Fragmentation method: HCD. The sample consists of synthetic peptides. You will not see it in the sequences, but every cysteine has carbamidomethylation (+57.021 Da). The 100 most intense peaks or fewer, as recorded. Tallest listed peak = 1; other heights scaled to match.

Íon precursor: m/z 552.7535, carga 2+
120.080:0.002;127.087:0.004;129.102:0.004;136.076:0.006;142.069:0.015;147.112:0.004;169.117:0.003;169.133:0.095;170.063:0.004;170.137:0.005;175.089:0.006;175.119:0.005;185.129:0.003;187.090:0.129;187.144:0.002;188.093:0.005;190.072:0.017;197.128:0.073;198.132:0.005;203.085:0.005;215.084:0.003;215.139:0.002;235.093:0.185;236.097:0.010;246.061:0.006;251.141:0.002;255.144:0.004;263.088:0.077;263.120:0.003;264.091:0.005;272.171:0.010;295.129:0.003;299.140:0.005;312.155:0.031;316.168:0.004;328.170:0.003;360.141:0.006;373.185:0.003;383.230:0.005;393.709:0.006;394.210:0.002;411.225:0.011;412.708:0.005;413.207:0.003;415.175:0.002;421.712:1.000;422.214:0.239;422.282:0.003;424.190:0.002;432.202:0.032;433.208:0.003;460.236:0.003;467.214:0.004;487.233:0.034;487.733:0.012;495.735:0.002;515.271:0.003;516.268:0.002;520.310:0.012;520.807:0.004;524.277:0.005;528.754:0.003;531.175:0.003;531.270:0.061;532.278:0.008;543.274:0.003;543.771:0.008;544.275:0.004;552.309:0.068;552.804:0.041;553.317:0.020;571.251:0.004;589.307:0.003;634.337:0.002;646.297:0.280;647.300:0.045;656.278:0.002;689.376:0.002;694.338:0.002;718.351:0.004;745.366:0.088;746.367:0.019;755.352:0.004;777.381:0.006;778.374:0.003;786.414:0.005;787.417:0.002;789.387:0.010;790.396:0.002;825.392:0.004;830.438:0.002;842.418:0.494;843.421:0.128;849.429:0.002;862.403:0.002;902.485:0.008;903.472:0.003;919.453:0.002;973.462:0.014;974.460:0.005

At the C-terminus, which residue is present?
Arginine, R.

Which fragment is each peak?
ion	m/z
y1 +R	175.119
y2 +P	272.171
y3 +C	432.202
y4 +V	531.270
y5 +D	646.297
y6 +V	745.366
y6(2+)	373.185
y7 +P	842.418
y7(2+)	421.712
y8 +M	973.462
y8(2+)	487.233
b2 +MM	263.088
b3 +P	360.141
y2-17	255.144
y3-17	415.175
y7-17	825.392
y7-18(2+)	412.708
a2	235.093
int PV-28	169.133
int PV	197.128
int PVD	312.155
int MPV	328.170
int PVDV	411.225
int PVDVC	571.251
int PV-28 M+1	170.137
int PV M+1	198.132
a2 M+1	236.097
b2 M+1	264.091
y7-18(2+) M+1	413.207
y7(2+) M+1	422.214
y3 M+1	433.208
y8(2+) M+1	487.733
y4 M+1	532.278
y5 M+1	647.300
y6 M+1	746.367
y7 M+1	843.421
y8 M+1	974.460

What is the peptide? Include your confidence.
MMPVDVCPR [0.99]

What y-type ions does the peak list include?
y1, y2, y3, y4, y5, y6, y7 and y8.